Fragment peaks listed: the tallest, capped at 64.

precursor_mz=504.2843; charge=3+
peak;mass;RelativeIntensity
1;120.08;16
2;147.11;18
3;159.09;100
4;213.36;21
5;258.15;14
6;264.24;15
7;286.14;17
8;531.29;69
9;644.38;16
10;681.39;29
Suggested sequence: SPKPSLAWLGEVAR
Match confidence: possible
Observed mass: 1509.831 Da
Interpreted peaks:
mz,ion
159.09,imm W
286.14,internal GEV
531.29,y5+
644.38,y6+
681.39,b7+

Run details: The biological material was derived from Microbacterium sp. Recorded for this sample: strain: Viu2A. Digestion was done with trypsin. Instrument for these spectra: Q Exactive HF.